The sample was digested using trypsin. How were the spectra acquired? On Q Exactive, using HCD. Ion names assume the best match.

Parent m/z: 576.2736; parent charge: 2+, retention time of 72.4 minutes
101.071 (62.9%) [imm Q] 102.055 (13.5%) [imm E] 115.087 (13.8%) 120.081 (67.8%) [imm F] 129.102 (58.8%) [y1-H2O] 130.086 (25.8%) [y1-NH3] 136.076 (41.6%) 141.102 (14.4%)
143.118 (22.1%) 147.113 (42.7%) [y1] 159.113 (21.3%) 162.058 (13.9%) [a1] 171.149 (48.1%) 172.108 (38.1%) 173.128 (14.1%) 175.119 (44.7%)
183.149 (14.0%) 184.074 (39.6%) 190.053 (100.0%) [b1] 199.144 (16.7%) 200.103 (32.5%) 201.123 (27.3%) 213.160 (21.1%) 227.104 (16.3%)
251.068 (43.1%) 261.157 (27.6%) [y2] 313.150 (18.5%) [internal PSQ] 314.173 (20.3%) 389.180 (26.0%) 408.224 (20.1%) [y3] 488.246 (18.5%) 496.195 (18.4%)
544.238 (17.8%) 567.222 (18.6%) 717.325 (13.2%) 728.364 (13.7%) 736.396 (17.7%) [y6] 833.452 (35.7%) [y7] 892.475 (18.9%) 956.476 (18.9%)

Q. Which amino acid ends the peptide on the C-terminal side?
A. Lysine, symbol K.

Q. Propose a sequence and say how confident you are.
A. [Acetyl]-M[Oxidation]EPSQLFNK
Estimated confidence: near certain

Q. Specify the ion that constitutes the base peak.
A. The peak at m/z 190.053 comes from b1, that is, the first residue (M), charge 1+.

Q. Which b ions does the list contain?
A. b1.

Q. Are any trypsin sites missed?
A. None present.

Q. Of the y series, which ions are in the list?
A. y1, y2, y3, y6 and y7.